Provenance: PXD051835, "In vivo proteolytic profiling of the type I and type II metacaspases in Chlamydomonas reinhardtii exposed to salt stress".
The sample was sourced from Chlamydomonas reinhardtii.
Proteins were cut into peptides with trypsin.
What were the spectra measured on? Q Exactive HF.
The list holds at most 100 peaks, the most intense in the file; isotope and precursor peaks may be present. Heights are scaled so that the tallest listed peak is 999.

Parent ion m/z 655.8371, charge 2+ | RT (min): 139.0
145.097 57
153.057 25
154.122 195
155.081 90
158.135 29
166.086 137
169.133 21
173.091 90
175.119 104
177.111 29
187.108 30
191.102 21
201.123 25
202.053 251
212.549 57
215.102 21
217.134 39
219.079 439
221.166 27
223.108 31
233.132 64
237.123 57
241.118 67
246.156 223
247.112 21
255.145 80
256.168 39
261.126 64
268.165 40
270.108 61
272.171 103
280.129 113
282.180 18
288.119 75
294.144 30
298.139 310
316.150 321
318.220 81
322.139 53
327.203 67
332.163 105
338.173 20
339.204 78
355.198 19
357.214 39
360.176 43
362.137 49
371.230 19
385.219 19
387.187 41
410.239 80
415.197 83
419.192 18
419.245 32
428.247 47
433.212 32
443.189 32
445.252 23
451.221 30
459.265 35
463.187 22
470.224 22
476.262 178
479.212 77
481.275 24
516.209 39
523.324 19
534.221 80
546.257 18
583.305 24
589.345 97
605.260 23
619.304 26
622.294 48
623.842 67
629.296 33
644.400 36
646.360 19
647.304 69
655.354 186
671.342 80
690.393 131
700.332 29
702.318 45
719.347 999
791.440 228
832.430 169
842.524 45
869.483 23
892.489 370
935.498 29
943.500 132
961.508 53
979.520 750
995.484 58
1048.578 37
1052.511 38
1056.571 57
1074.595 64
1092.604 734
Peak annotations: 175.119 is y1, 272.171 is y2, 476.262 is y4, 589.345 is y5, 690.393 is y6, 791.440 is y7, 892.489 is y8, 979.520 is y9, 1092.604 is y10, 219.079 is b2, 332.163 is b3, 419.192 is b4, 255.145 is y2-NH3, 961.508 is y9-H2O, 1074.595 is y10-H2O, 155.081 is b2-CH4SO, 268.165 is b3-CH4SO, 355.198 is b4-CH4SO, 623.842 is prec-CH4SO^2
Best candidate: AM(ox)LSTTTIGFPR, probability 0.99
Modified residues: oxidation on M2
Molecular formula: C57H95N15O18S
Theoretical neutral mass: 1309.6700 Da
Measured neutral mass: 1309.660 Da
Specificity: one end was not made by the enzyme
Order not fixed by the main ion series: A1-M2, G9-F10